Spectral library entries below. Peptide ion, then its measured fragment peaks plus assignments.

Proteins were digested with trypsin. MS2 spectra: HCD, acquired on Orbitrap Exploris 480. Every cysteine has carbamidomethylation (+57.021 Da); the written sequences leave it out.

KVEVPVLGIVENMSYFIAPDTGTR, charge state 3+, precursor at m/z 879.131
104.053 32 M immonium
120.081 61 F immonium
129.102 12
136.076 77 Y immonium
147.114 11
159.091 19
164.268 10
175.119 18 y1
197.128 11 VP internal
199.180 11
233.163 15
242.149 23
249.127 28
299.171 14
434.235 19 y4
456.282 20 b4
642.336 13
644.329 12
646.315 100 y6
662.296 11
717.351 89 y7
744.413 12
771.391 12
822.498 23 b8
828.398 30
830.447 64 y8
831.383 15
835.408 13
844.474 21
861.412 12
876.401 13
899.436 17
935.592 14 b9
970.462 24
971.493 18
977.512 61 y9
978.500 19
1026.528 14
1034.663 18 b10
1041.517 15
1042.466 24
1083.548 16
1100.610 21
1127.450 13
1130.619 16
1140.568 32 y10
1155.585 14
1161.586 16
1198.512 18
1199.501 19
1216.555 14
1227.605 28 y11
1233.597 15
1243.720 15
1277.739 21 b12
1345.561 29
1346.583 23
1720.239 12
Certainty: 99%

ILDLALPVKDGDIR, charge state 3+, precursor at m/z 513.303
110.072 4
120.081 10
129.102 11
136.075 4
157.133 56
159.091 10
169.134 5
175.119 8 y1
183.149 56
185.129 21
185.164 22
197.128 4
199.180 50 a2
201.123 10
211.144 59
213.159 8
216.114 4
227.176 13 b2
229.118 18
244.108 18
282.180 6
288.202 48 y2
298.155 9
300.155 37 DLA internal
312.169 5
324.228 15
327.203 6
328.190 4
335.149 5
342.202 9 b3
354.214 5
357.191 6
372.201 11
395.267 8
400.194 8
411.239 10
413.238 11 LDLA internal
414.210 20
414.271 4
421.749 97
448.233 14
450.250 11 y8++
460.253 5 y4
468.257 6
469.285 4
485.286 32
486.298 7
506.792 4 y9++
519.270 44
575.276 5 y5
612.298 7 PVKDGD internal
632.354 100
656.368 13 y12++
703.373 8 y6
712.908 7 y13++
745.437 33
812.484 9
813.488 16
842.491 74
899.493 60 y8
1012.583 5 y9
1024.523 9
1025.544 5
1137.618 4
Certainty: 99%

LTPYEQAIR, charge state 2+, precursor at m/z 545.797
101.071 9 Q immonium
104.053 17
110.071 23
120.081 58
129.102 39
130.086 16
136.076 20 Y immonium
141.066 18
142.122 10
147.113 37
157.133 23
159.076 8
159.093 9
169.133 10
171.076 10
173.093 8
173.129 10
175.119 30 y1
177.102 8
185.128 38
187.144 42 a2
204.134 15
207.112 12
215.139 34 b2
233.128 25
244.165 26
246.181 20
259.073 9
261.123 16
268.165 8
300.155 8
317.219 19
380.693 18
401.215 9
438.731 100 y7++
454.228 16
487.297 14 y4
489.255 16 y8++
616.342 40 y5
631.329 21
632.351 8
655.326 13
663.330 9
675.320 22
688.336 10
701.328 10
713.395 16
760.383 64
768.382 16
779.402 38 y6
786.353 23
787.345 8
804.363 26
814.406 9
842.508 8
844.434 26
871.465 8
876.457 97 y7
888.450 10
907.448 20
915.510 8
917.445 9
943.510 13
978.488 15
Certainty: 99%